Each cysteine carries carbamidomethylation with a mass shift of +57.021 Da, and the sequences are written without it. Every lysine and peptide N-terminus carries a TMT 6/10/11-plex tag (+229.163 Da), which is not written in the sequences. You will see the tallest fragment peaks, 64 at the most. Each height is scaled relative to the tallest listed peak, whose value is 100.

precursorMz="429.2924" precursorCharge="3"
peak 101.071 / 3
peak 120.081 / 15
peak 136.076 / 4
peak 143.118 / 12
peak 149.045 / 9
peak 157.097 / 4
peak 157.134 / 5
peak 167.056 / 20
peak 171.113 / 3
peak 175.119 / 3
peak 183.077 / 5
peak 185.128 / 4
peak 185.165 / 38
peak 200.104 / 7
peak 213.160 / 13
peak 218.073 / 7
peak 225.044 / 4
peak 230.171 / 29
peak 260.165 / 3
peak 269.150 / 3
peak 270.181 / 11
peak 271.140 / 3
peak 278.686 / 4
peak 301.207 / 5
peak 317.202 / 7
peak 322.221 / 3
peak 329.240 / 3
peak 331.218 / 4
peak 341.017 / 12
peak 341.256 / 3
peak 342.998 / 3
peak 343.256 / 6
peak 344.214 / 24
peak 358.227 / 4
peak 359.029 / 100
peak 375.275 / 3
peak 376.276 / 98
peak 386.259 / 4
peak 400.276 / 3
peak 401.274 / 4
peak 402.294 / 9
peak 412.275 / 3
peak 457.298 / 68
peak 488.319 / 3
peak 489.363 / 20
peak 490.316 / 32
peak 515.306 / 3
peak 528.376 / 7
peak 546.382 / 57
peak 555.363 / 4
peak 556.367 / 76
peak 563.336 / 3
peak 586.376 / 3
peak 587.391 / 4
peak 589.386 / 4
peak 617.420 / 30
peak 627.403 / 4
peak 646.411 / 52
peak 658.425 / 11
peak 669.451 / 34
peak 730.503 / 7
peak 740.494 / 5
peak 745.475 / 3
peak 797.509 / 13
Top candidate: NLVLAGIK [firm]
PTMs: only the fixed ones
Formula: C54[13C]8H110N12[15N]2O14
Share of listed intensity explained: 57%
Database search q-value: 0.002
Source protein: Ubiquitin-like modifier activating enzyme 6 (Uba6, A0ABK0LTY5)
Order not fixed by the main ion series: none
Ion assignments:
* 376.276 = y1 +K
* 489.363 = y2 +I
* 546.382 = y3 +G
* 617.420 = y4 +A
* 730.503 = y5 +L
* 344.214 = b1 +N
* 457.298 = b2 +L
* 556.367 = b3 +V
* 669.451 = b4 +L
* 740.494 = b5 +A
* 797.509 = b6 +G
* 528.376 = a3
* 143.118 = internal GI-CO
* 157.134 = internal LA-CO
* 171.113 = internal GI
* 185.128 = internal LA
* 185.165 = internal LV-CO
* 213.160 = internal LV
* 230.171 = tag ion

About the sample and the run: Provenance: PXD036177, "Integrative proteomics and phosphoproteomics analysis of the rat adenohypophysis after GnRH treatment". The sample originates from Rattus norvegicus. Sample conditions: material: adenohypophysis; multiplexed conditions: negative control and GnRH (gonadorelin) treated. The proteins were cleaved with trypsin. Spectra were recorded on Q Exactive HF using HCD fragmentation.